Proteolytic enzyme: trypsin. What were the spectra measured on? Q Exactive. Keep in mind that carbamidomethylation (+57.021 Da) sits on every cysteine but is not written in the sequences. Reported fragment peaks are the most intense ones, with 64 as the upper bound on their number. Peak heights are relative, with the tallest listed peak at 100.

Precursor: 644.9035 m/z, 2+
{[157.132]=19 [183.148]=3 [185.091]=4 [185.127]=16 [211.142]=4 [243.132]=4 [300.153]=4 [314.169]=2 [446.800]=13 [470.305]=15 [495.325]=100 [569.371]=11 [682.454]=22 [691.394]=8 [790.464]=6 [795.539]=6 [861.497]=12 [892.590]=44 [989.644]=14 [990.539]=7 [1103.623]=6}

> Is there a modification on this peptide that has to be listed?
Nope.

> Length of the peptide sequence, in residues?
12 residues long.

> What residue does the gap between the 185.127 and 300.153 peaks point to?
A residue mass of 115.027, that of aspartate (D), matches the observed gap of 115.026.

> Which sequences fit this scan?
LADPPIIVPVVR
Probability correct: 99%

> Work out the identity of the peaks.
495.325 -> y9(2+) | 892.590 -> y8 | 682.454 -> y6 | 157.132 -> a2 | 185.127 -> b2 | 470.305 -> y4 | 989.644 -> y9 | 446.800 -> y8(2+) | 569.371 -> y5 | 795.539 -> y7 | 300.153 -> b3 | 211.142 -> int(PI) | 183.148 -> int(PI-CO)

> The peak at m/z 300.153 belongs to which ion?
m/z 300.153 is due to b3, that is, the first 3 residues (LAD), charge 1+.

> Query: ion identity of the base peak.
The peak at m/z 495.325 is y9(2+): the last 9 residues (PPIIVPVVR), charge 2+.

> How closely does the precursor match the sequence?
Error in ppm: +0.8 (calculated m/z 644.9030).

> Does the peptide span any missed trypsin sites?
No site was missed.